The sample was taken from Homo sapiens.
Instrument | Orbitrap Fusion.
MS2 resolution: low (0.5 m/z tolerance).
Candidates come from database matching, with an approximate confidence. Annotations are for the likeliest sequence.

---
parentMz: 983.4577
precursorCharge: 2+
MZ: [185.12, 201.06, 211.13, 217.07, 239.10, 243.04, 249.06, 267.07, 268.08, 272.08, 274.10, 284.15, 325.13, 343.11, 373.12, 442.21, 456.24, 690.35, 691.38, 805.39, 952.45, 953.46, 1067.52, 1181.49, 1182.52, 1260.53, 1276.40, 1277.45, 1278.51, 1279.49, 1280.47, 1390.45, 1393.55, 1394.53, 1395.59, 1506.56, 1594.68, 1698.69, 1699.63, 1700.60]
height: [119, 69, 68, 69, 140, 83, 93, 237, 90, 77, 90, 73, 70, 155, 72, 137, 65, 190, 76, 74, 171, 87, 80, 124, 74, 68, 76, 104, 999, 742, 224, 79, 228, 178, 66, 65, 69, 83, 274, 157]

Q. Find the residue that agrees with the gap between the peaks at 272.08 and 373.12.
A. The residue mass of threonine (T) is 101.05, which matches the gap of 101.04.

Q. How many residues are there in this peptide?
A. The peptide is 18 residues long.

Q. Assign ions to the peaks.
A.
y1: 185.12
y3: 343.11
y4: 442.21
y6: 690.35
y7: 805.39
y8: 952.45
y9: 1067.52
y10: 1181.49
y11: 1278.51
y12: 1393.55
b3: 272.08
b4: 373.12
b12: 1276.40
y3-H2O: 325.13
y11-H2O: 1260.53
b14-H2O: 1506.56
y6 iso1: 691.38
y8 iso1: 953.46
y10 iso1: 1182.52
y11 iso1: 1279.49
y12 iso1: 1394.53

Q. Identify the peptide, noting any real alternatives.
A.
* VGDTSLDPNDFDFTVTGR[Label:13C(6)15N(4)] (99%)

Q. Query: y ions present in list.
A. y1, y3, y4, y6, y7, y8, y9, y10, y11 and y12.

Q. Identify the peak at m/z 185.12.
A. For m/z 185.12, the assignment is y1: the last residue (R), charge 1+.

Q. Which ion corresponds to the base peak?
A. mz=1278.51; ion=y11; description=the last 11 residues (PNDFDFTVTGR), charge 1+

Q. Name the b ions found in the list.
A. b3, b4 and b12.